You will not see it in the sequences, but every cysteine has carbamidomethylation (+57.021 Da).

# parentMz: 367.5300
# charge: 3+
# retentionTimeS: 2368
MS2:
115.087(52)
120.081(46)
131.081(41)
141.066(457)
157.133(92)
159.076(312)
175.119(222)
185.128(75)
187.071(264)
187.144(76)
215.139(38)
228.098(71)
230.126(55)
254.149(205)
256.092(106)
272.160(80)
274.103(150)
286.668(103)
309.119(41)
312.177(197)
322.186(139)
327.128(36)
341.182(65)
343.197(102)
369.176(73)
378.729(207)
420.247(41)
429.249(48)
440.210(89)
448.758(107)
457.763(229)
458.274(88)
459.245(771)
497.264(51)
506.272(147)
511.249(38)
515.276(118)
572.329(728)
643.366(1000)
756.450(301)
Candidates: {"ADGTLAIFHR": "very likely, 90%"}
Modifications: none | Formula: C49H77N15O14 | Monoisotopic mass: 1099.5774 Da | Measured neutral mass: 1099.568 Da | Stretches of unproven order: none
Marked peaks: 120.081 = F immonium; 157.133 = int. LA-CO; 159.076 = a2+; 175.119 = y1+; 185.128 = int. LA; 187.071 = b2+; 187.144 = int. TL-CO; 215.139 = int. TL; 230.126 = y3++; 254.149 = int. GTL-H2O; 256.092 = int. DGT-H2O; 272.160 = int. GTL; 274.103 = int. DGT; 286.668 = y4++; 312.177 = y2+; 322.186 = y5++; 327.128 = b4-H2O+; 343.197 = int. GTLA; 378.729 = y6++; 420.247 = y7-H2O++; 429.249 = y7++; 440.210 = b5-H2O+; 448.758 = y8-H2O++; 457.763 = y8++; 459.245 = y3+; 506.272 = y9-H2O++; 511.249 = b6-H2O+; 515.276 = y9++; 572.329 = y4+; 643.366 = y5+; 756.450 = y6+

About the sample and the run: The sample was prepared from Homo sapiens. The technique used to fragment the peptides was HCD.